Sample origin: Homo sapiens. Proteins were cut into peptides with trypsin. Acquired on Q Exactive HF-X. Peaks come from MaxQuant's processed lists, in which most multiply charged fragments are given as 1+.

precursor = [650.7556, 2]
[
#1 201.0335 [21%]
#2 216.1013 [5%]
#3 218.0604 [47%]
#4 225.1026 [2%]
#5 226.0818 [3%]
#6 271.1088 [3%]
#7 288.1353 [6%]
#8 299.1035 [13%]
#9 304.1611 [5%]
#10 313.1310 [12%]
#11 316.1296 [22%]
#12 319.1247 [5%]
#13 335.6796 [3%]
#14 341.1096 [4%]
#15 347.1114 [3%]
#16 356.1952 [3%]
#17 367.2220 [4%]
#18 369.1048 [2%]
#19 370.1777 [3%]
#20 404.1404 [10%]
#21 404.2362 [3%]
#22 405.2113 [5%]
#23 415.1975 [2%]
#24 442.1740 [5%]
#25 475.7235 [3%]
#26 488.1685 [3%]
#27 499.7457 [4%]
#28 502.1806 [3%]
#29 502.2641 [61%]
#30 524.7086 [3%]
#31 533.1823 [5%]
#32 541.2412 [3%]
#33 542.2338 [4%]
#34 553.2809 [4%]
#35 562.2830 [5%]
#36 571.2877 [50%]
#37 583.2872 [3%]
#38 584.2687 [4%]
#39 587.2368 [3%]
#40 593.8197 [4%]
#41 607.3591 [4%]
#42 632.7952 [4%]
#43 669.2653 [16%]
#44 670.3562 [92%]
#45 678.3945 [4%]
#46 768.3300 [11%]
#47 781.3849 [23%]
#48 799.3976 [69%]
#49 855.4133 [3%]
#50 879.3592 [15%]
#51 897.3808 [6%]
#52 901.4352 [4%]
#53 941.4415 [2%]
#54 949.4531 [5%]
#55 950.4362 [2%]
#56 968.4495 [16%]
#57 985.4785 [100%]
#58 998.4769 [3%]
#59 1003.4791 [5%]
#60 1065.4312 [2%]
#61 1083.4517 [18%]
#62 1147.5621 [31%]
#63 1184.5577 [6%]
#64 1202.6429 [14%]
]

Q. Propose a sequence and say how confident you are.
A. GC[+57.0215]WEVS[+79.9663]PTER
Match probability: 99%

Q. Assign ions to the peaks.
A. 218.0604: b2 | 288.1353: internal WE-CO | 304.1611: y2 | 316.1296: internal WE | 335.6796: y6-H3PO4++ | 404.1404: b3 | 405.2113: y3 | 415.1975: internal WEV | 502.2641: y4 | 533.1823: b4 | 542.2338: y8++ | 571.2877: y5-H3PO4 | 669.2653: y5 | 670.3562: y6-H3PO4 | 768.3300: y6 | 799.3976: y7-H3PO4 | 879.3592: y7-H2O | 897.3808: y7 | 985.4785: y8-H3PO4 | 1065.4312: y8-H2O | 1083.4517: y8

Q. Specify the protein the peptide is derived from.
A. Abnormal spindle-like microcephaly-associated protein (ASPM, Q8IZT6), residues 9 to 18.

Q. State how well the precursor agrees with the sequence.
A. The m/z calculates to 650.7550, so the error is +0.9 ppm.

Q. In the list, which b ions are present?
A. b2, b3 and b4.